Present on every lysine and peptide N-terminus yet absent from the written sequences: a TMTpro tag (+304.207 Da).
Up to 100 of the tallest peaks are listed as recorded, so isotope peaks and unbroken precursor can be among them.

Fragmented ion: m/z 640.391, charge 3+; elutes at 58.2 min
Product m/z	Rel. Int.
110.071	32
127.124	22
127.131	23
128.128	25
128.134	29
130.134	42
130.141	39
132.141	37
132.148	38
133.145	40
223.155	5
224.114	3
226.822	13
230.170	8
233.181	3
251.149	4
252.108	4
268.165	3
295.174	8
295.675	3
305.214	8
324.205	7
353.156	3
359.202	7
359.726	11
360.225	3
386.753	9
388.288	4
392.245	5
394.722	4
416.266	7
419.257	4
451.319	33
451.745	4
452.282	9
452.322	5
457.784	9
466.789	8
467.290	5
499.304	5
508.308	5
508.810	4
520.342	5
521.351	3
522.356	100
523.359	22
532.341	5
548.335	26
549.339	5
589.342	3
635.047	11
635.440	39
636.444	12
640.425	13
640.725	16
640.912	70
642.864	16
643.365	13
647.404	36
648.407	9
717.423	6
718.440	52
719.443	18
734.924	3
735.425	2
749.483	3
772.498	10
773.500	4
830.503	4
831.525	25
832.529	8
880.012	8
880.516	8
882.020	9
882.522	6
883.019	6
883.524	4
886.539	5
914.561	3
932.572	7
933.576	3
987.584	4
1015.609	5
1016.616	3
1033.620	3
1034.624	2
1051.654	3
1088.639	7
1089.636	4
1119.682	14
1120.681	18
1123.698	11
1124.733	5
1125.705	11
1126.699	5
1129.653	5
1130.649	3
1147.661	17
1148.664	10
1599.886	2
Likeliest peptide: SGVVAITTNHIAK
Confidence: 0.99
Elemental formula: C73[13C]14H149N19[15N]4O24
Monoisotopic mass: 1918.1497 Da
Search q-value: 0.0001
Organism: Bdellovibrio bacteriovorus
Measured neutral mass: 1918.151 Da
Annotation: y1 +K 451.32, y2 +A 522.36, y3 +I 635.44, y4 +H 772.50, y4²⁺ 386.75, y5 +N 886.54, y6 +T 987.58, y7 +T 1088.64, b1 +S 392.25, b3 +GV 548.34, b4 +V 647.40, b5 +A 718.44, b6 +I 831.53, b7 +T 932.57, b8 +T 1033.62, b9 +N 1147.66, b10²⁺ +H 642.86, b12²⁺ +IA 734.92, b7-H2O 914.56, b8-H2O 1015.61, b9-H2O 1129.65, a3 520.34, int. HI-CO 223.16, int. NH-CO 224.11, int. HI 251.15, int. NH 252.11, int. TNH 353.16, immonium H 110.07, whole tag 305.21, reporter 127.12, reporter 127.13, reporter 128.13, reporter 128.13, reporter 130.13, reporter 130.14, reporter 132.14, reporter 132.15, reporter 133.15, y1 13C 452.32, y2 13C 523.36, b3 13C 549.34, y3 13C 636.44, b10²⁺ 13C 643.37, b4 13C 648.41, b5 13C 719.44, b12²⁺ 13C 735.43, y4 13C 773.50, b6 13C 832.53, b7 13C 933.58, b8-H2O 13C 1016.62, b8 13C 1034.62, y7 13C 1089.64, b9-H2O 13C 1130.65, b9 13C 1148.66

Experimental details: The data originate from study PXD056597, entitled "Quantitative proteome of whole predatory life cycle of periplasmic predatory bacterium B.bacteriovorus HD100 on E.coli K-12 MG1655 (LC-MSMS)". Species: Bdellovibrio bacteriovorus HD100. Protease: trypsin. Recorded on Orbitrap Fusion Lumos.